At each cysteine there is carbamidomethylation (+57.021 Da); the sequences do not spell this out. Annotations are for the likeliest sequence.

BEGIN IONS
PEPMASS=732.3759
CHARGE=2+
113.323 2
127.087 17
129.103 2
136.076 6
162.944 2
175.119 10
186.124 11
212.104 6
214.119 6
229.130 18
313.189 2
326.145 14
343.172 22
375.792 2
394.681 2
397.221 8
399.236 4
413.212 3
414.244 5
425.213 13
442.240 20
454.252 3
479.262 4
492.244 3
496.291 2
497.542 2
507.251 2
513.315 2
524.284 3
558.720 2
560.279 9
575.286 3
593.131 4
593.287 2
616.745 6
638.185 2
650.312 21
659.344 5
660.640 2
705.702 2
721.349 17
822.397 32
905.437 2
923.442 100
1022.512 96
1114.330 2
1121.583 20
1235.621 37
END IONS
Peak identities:
- 175.119: y1
- 186.124: int NV-CO
- 212.104: b2-NH3
- 214.119: int NV
- 229.130: b2
- 313.189: int NVV
- 326.145: b3-NH3
- 343.172: b3
- 414.244: a4
- 425.213: b4-NH3
- 442.240: b4
- 492.244: y4
- 524.284: b5-NH3
- 593.287: y5
- 650.312: y6
- 721.349: y7
- 822.397: y8
- 905.437: y9-H2O
- 923.442: y9
- 1022.512: y10
- 1121.583: y11
- 1235.621: y12
Possible identities:
  GK[Carbamyl]NVVTTAGTTSER - high, 85%
Formula: C58H102N20O24; Monoisotopic mass: 1462.7376 Da; Share of listed intensity explained: 82%; Taxon: Pseudomonas aeruginosa

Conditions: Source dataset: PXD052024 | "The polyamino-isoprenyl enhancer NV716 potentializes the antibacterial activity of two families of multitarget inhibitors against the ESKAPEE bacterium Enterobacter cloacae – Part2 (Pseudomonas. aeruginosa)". The analysed material came from Pseudomonas aeruginosa BWHPSA046. Protease for the digest: trypsin. What were the spectra measured on? Q Exactive Plus. These are deconvoluted peaks, so an ion of higher charge, the precursor included, can appear at its 1+ m/z.